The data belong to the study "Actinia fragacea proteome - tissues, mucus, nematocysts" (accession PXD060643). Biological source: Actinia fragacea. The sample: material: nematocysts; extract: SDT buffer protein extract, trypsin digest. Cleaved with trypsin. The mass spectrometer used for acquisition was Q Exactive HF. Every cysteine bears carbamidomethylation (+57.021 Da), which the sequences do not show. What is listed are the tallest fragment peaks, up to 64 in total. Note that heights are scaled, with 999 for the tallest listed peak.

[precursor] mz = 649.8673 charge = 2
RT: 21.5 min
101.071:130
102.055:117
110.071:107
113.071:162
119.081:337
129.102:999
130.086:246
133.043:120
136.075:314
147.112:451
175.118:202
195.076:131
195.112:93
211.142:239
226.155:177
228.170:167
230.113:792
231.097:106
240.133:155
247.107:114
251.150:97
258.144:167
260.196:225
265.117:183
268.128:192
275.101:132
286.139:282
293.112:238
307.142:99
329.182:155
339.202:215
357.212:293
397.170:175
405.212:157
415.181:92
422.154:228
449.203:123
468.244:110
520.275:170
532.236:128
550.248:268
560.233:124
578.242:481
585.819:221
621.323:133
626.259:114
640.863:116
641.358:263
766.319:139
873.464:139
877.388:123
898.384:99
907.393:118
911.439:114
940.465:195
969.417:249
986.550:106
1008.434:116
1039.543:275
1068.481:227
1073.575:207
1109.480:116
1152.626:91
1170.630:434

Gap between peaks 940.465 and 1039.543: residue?
The gap is 99.078, which matches valine (V), residue mass 99.068.

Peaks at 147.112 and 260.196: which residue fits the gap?
Between the peaks lies a gap of 113.084, matching leucine or isoleucine (L/I), for which the residue mass is 113.084.

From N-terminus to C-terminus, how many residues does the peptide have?
Residue count: 11.

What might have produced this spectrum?
1) KPSIQEEQVIK [firm, 99%]

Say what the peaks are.
m/z 129.102: y1-H2O
m/z 147.112: y1
m/z 1170.630: y10
m/z 1039.543: b9
m/z 641.358: prec-NH3(2+)
m/z 130.086: y1-NH3
m/z 260.196: y2
m/z 585.819: y10(2+)
m/z 1073.575: y9
m/z 940.465: b8
m/z 226.155: b2
m/z 520.275: b9(2+)
m/z 329.182: int(SIQ)
m/z 873.464: y7
m/z 101.071: Imm-Q
m/z 102.055: Imm-E
m/z 640.863: prec-H2O(2+)
m/z 986.550: y8
m/z 1152.626: b10

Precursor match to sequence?
Error -3.2 ppm vs. calculated m/z 649.8694.

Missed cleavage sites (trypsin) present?
None present.